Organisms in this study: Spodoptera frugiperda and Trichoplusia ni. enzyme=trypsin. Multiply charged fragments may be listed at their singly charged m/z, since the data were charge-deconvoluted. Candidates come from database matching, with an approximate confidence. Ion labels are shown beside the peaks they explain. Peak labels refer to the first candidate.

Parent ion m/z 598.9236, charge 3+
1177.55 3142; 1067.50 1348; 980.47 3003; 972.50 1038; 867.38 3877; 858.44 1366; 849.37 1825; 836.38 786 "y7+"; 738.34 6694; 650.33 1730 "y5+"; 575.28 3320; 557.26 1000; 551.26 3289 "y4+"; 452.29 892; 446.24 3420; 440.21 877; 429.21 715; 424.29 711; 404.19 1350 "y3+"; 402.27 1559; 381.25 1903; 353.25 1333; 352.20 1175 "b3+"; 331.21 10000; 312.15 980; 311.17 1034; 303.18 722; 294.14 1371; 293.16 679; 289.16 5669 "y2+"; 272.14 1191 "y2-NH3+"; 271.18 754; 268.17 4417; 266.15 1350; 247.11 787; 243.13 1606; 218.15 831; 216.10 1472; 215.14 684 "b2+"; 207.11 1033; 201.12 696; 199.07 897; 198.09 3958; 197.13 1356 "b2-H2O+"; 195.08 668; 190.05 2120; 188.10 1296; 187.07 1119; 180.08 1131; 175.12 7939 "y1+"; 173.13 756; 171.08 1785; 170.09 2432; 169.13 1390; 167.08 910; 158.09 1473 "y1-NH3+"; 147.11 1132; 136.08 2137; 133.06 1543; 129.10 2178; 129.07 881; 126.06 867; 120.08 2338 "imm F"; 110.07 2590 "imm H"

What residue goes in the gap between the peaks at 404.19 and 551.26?
The distance between the peaks is 147.07, which fits the residue mass of phenylalanine (F), 147.07.

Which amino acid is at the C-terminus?
R (arginine).

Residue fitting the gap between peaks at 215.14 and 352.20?
That is a gap of 137.06, so it matches histidine (H) (residue mass 137.06).

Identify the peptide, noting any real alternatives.
TLHM[Oxidation]SDEEGEVFDNR (confidence 99%)

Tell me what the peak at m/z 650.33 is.
m/z 650.33 = y5+; the last 5 residues (VFDNR), charge 1+.